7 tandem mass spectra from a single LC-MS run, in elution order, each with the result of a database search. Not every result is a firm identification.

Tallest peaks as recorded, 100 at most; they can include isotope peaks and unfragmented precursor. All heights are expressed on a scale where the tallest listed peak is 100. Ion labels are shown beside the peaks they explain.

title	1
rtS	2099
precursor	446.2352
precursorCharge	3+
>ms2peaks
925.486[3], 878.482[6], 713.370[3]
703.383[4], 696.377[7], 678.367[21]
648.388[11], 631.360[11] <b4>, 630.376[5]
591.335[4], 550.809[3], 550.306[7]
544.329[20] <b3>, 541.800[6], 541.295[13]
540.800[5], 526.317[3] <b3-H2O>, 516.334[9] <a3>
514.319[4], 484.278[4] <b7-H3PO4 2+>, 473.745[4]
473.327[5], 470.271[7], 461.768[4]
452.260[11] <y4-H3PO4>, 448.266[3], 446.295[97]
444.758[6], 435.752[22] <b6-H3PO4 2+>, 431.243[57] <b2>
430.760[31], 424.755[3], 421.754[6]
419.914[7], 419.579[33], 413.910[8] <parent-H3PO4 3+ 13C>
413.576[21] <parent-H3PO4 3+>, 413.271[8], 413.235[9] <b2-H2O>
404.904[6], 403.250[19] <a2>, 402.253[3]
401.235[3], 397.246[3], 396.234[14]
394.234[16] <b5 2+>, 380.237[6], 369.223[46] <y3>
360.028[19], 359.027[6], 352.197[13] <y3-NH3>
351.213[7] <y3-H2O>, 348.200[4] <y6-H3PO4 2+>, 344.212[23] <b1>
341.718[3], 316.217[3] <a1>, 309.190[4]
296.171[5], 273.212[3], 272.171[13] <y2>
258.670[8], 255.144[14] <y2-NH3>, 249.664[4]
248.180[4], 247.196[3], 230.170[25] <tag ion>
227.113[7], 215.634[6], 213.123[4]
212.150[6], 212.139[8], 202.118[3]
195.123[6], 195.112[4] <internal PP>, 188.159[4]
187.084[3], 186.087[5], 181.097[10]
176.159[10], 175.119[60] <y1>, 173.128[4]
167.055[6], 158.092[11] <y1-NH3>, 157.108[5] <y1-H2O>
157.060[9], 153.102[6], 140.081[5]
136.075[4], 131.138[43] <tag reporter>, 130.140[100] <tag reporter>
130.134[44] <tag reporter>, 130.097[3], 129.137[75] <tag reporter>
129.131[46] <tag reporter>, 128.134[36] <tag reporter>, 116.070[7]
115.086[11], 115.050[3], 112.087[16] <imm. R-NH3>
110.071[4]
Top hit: (tmt)-NSISRT(ph)PPR
How sure: high
Competing matches: -
Calculated monoisotopic mass: 1335.6863 Da | Protein's organism: Homo sapiens

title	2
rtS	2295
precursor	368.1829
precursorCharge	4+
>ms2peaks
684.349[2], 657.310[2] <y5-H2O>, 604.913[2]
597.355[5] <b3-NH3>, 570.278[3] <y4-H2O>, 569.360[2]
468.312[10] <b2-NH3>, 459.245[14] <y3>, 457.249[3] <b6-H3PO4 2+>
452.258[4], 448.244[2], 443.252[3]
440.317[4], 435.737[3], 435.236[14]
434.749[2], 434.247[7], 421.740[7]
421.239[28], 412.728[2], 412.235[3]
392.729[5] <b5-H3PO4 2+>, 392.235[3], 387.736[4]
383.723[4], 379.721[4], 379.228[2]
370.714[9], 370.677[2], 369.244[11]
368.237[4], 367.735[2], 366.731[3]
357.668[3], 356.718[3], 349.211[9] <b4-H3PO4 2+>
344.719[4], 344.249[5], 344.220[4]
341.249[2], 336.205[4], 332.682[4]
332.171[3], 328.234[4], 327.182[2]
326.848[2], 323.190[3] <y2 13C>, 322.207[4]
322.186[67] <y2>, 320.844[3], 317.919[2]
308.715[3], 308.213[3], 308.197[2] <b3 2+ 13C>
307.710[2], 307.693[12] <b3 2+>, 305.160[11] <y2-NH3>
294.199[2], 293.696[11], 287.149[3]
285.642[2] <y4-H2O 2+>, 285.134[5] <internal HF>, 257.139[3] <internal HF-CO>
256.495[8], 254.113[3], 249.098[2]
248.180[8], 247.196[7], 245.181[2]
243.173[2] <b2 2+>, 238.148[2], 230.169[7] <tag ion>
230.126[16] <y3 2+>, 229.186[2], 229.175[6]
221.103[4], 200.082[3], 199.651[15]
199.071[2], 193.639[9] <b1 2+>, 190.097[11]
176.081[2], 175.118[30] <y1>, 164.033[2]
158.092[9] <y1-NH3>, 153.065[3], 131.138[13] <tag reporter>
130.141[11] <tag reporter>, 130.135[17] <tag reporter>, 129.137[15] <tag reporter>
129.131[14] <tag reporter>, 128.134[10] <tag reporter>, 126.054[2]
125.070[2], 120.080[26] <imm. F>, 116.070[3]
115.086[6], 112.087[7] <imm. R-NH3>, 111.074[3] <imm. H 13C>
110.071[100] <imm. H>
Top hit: (tmt)-RVET(ph)SEHFR
How sure: fairly high
Competing matches: (tmt)-RVETS(ph)EHFR, very low
Calculated monoisotopic mass: 1468.7027 Da | Protein's organism: Homo sapiens

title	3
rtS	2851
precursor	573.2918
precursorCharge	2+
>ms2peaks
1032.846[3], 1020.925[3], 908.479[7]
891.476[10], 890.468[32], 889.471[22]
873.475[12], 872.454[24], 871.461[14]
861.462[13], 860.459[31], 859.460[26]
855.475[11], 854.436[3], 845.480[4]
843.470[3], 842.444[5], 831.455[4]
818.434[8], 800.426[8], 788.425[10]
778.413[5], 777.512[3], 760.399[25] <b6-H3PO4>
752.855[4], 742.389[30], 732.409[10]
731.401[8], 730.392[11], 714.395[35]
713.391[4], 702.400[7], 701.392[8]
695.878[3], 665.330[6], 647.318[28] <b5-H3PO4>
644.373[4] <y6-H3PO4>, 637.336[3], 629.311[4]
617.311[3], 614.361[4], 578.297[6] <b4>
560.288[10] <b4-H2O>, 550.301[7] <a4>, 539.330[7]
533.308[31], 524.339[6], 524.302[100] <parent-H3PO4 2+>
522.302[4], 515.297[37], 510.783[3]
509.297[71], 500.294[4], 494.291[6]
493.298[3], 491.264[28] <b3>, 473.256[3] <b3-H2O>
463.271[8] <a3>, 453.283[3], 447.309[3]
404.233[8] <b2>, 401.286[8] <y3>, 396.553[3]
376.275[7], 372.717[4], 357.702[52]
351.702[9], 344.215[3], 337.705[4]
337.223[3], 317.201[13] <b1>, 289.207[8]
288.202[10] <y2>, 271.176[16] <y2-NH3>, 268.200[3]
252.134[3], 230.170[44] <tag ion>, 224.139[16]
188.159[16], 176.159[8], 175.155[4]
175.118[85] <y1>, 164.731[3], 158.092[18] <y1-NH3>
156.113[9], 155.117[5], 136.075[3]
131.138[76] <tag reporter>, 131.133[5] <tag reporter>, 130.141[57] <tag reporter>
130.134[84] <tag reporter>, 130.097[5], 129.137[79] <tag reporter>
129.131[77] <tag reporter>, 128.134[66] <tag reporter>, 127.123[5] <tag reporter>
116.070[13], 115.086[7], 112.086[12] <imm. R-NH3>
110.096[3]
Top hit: (tmt)-SSSSS(ph)LLR
How sure: fairly high
Competing matches: -
Calculated monoisotopic mass: 1144.5692 Da | Protein's organism: Homo sapiens

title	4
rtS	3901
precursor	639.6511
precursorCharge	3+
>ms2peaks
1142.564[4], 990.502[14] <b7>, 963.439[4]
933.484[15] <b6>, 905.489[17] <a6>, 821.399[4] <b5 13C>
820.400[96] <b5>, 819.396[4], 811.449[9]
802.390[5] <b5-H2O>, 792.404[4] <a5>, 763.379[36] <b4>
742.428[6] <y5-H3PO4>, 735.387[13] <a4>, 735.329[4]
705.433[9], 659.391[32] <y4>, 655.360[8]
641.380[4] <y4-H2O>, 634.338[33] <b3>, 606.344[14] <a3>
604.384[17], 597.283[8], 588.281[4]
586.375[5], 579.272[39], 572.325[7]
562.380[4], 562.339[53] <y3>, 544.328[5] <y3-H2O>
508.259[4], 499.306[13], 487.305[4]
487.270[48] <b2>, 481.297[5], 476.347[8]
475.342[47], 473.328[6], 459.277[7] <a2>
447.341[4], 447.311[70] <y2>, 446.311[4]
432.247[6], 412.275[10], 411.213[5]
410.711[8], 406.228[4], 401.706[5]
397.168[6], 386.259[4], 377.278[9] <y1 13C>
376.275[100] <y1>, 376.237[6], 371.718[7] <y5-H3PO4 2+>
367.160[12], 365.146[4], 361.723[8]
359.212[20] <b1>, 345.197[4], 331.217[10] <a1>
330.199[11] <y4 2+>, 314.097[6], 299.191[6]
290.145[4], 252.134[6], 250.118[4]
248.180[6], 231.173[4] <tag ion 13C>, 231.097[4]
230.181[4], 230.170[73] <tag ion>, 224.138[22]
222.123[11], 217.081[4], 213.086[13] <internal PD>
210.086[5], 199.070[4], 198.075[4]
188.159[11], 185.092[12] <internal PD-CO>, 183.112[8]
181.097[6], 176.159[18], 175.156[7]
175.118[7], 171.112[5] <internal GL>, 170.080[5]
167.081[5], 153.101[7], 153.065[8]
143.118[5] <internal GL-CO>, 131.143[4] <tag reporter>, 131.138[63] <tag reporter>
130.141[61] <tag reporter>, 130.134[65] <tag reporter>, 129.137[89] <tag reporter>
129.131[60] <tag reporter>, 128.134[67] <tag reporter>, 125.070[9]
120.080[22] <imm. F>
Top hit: (tmt)-EQFEGLGST(ph)PDAK(tmt)
How sure: fairly high
Competing matches: -
Calculated monoisotopic mass: 1915.9334 Da | Protein's organism: Homo sapiens

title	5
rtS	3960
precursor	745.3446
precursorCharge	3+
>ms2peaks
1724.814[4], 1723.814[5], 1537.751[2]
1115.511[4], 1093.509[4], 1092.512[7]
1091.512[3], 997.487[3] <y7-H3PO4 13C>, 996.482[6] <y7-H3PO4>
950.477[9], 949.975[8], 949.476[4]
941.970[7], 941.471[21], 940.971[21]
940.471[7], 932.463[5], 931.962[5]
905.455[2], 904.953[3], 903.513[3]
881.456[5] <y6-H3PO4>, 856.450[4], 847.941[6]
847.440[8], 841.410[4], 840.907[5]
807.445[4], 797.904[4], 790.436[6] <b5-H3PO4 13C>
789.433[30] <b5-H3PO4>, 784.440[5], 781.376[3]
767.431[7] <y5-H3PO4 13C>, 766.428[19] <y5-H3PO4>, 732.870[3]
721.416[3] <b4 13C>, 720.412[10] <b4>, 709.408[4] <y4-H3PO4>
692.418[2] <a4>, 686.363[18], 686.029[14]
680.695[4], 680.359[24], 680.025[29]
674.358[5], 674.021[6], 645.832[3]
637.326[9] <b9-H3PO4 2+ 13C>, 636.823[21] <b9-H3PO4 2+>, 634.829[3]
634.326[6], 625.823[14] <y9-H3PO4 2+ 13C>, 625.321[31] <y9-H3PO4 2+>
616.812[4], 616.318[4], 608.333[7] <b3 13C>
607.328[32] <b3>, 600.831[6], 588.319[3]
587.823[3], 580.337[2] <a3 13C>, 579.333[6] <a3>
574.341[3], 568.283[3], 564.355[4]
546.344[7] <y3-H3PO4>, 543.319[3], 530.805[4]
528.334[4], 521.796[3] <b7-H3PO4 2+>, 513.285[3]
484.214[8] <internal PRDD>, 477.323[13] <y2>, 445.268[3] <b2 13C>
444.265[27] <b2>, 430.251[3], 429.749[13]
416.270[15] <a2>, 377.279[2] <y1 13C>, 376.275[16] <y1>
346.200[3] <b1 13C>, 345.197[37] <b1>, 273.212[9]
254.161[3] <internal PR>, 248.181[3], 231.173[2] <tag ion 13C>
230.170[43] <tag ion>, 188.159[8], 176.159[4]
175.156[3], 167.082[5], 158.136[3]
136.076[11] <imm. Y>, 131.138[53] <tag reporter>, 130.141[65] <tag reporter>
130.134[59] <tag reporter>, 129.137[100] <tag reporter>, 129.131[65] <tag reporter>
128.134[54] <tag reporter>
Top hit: (tmt)-DVYLS(ph)PRDDGYS(ph)TK(tmt)
How sure: high
Competing matches: -
Calculated monoisotopic mass: 2233.0111 Da

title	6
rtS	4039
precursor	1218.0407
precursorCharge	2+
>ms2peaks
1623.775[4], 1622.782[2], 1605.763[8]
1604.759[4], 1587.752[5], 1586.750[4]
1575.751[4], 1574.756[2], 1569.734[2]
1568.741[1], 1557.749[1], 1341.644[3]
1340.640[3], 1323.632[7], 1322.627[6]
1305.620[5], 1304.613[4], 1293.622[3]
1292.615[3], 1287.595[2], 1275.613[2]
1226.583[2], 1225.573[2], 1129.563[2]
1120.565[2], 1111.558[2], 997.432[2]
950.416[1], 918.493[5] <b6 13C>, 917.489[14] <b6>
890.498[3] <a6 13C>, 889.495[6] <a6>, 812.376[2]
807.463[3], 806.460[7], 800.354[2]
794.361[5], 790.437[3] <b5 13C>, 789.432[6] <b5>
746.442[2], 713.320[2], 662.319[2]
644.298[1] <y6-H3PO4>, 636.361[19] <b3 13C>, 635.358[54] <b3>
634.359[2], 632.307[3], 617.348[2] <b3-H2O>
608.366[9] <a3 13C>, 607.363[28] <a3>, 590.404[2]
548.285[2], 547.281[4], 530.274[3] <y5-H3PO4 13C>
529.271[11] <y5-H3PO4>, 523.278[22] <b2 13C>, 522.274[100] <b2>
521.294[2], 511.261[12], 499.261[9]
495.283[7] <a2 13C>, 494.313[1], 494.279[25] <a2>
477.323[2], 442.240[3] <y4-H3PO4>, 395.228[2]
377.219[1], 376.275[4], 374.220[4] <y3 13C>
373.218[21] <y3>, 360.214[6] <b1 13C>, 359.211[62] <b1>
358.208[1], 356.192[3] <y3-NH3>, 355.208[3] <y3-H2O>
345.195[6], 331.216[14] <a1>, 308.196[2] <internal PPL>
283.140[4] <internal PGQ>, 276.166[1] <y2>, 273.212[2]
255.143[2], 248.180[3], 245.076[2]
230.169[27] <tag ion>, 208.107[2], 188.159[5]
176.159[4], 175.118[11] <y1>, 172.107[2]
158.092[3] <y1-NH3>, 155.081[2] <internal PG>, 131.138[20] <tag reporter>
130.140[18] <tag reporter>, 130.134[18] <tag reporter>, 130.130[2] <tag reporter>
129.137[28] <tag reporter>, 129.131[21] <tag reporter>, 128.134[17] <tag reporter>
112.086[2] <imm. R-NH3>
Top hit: (tmt)-EYIPGQPPLS(ph)QSSDSS(ph)PTR
How sure: very low
Competing matches: (tmt)-EYIPGQPPLSQS(ph)SDSS(ph)PTR, very low; (tmt)-EYIPGQPPLS(ph)QSS(ph)DSSPTR, very low; (tmt)-EYIPGQPPLSQS(ph)S(ph)DSSPTR, very low
Protein's organism: Homo sapiens

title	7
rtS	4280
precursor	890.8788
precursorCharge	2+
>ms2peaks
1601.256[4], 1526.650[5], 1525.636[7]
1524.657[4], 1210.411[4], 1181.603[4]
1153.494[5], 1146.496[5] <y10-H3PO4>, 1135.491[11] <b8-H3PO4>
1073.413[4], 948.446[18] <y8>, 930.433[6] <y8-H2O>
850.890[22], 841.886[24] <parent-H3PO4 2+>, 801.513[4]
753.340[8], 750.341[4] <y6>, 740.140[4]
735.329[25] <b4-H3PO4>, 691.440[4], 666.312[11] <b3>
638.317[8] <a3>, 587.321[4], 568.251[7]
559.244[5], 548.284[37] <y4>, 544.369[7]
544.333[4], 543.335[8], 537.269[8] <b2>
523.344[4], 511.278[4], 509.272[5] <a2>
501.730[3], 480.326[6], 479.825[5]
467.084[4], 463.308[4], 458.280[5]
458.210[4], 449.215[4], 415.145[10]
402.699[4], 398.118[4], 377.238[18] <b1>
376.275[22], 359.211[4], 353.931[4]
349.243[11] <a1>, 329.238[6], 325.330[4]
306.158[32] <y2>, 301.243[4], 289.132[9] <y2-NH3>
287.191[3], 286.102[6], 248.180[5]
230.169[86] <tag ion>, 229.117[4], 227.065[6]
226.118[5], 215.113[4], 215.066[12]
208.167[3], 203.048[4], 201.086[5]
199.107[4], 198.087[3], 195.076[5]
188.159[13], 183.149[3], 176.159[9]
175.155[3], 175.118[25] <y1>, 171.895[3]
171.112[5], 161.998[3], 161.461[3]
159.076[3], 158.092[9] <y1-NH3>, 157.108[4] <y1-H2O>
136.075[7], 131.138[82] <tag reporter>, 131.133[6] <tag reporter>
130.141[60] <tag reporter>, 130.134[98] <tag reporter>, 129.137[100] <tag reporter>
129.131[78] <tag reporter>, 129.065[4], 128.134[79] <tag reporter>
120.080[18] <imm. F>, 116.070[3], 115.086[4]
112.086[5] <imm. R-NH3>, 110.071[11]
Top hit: (tmt)-FC(cam)ES(ph)PTSDLEMR
How sure: fairly high
Competing matches: -
Calculated monoisotopic mass: 1779.7412 Da | Protein's organism: Homo sapiens

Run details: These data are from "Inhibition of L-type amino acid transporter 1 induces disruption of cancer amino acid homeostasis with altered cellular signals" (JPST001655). The sample analysed here came from Homo sapiens. Phosphoproteomics of three human biliary tract cancer cell lines treated briefly with the LAT1 inhibitor JPH203 versus untreated controls. Cells were treated for 15 or 30 minutes to find immediate phosphorylation signaling changes. Conditions of this sample: material: biliary tract cancer cells; strain: KKU-055; time: 30 min; extract: Fe(III)-IMAC phosphopeptide enrichment. Peptides were generated by digestion with trypsin. Source instrument: Q Exactive.